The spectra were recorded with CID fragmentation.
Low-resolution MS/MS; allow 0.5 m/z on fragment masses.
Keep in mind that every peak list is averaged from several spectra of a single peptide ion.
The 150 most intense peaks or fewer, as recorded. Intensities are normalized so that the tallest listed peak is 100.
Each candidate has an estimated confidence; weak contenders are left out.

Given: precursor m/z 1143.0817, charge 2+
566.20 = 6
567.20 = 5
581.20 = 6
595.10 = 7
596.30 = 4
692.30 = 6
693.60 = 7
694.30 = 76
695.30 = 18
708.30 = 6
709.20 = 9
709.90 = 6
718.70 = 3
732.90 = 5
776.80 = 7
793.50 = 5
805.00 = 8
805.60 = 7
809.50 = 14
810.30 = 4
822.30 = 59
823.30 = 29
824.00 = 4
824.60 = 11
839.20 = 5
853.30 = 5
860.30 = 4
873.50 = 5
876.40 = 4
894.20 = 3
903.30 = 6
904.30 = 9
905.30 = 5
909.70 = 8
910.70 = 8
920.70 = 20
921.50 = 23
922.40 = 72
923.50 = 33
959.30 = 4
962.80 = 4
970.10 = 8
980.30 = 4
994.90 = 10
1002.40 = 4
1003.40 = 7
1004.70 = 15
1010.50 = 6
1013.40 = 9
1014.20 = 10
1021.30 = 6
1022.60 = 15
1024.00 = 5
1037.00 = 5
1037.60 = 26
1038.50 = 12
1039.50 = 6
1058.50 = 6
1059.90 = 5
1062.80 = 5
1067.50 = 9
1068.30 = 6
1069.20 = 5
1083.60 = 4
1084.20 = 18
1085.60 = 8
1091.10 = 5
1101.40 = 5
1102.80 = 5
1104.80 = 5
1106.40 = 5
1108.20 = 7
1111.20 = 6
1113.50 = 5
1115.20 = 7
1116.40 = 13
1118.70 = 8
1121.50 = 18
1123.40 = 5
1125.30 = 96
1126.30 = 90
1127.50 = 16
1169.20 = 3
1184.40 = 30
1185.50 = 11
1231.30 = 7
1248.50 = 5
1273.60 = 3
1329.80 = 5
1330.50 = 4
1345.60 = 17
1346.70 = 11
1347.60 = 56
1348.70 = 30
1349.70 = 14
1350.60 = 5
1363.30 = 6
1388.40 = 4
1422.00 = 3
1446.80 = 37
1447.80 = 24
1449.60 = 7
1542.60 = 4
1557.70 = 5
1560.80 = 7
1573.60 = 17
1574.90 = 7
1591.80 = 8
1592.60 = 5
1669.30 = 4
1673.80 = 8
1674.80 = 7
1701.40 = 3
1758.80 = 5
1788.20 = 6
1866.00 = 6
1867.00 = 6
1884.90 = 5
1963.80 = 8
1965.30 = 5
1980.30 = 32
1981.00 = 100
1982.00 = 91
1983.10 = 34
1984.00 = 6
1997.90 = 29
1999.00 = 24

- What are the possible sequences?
  QLQQNNIVYFDLDKYDIR 99%

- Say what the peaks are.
  y4 566.20 | y5 694.30 | y6 809.50 | y7 922.40 | y8 1037.60 | y9 1184.40 | y10 1347.60 | y11 1446.80 | y13 1673.80 | y16^2+ 1022.60 | b10 1248.50 | b13 1591.80 | b16 1997.90 | b6-H2O 708.30 | b6-NH3 709.20 | b7-NH3 822.30 | b8-NH3 921.50 | b9-H2O 1083.60 | b11-H2O 1345.60 | y5 13C 695.30 | b7-NH3 13C 823.30 | y7 13C 923.50 | y8 13C 1038.50 | y9 13C 1185.50 | b11-H2O 13C 1346.70 | y10 13C 1348.70 | y11 13C 1447.80 | y13 13C 1674.80 | b16 13C 1999.00

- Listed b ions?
  b10, b13 and b16.